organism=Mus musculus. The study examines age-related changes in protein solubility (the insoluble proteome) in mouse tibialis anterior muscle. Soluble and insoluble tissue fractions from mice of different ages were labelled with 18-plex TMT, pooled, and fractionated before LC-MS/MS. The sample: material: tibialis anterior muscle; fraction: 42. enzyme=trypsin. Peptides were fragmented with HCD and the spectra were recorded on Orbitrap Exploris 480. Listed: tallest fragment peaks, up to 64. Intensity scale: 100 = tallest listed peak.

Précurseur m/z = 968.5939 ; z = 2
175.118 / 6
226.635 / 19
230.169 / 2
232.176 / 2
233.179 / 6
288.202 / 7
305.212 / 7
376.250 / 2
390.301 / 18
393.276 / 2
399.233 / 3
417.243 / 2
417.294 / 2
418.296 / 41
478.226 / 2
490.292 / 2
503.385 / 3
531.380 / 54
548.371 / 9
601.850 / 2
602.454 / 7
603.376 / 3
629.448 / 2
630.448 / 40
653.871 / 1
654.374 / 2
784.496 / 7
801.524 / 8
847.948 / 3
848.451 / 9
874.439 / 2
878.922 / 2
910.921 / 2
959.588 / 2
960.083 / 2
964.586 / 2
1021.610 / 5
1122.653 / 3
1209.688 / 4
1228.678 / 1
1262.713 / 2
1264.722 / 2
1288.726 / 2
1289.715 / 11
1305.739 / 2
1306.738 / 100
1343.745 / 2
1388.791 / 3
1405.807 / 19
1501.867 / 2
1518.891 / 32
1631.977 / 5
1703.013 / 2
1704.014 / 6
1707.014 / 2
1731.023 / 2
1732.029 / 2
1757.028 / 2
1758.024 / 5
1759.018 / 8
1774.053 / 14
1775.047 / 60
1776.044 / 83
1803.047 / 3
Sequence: (tmtpro)-ILVPSTGYPRPK(tmtpro)
Confidence in the match: confident, 99%
Mods: a TMTpro tag on the N-terminus and a TMTpro tag on K12
Elemental formula: C78[13C]14H152N18[15N]4O22
Calculated monoisotopic mass: 1935.1803 Da
Matched intensity: 57%
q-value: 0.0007
Species: Mus musculus
Residues the ladder does not order: P9-R10, P11-K12
Labelled peaks:
* 1306.738 = y9
* 531.380 = b2
* 418.296 = b1
* 630.448 = b3
* 1518.891 = y11
* 1405.807 = y10
* 390.301 = a1
* 1289.715 = y9-NH3
* 548.371 = y2
* 801.524 = y4
* 305.212 = cleaved tag
* 784.496 = y4-NH3
* 602.454 = a3
* 1021.610 = y6
* 1209.688 = y8
* 503.385 = a2
* 1122.653 = y7
* 960.083 = precursor-NH3++
* 654.374 = y9++ 13C
* 1288.726 = y9-H2O
* 959.588 = precursor-H2O++
* 964.586 = y5
* 1501.867 = y11-NH3
* 653.871 = y9++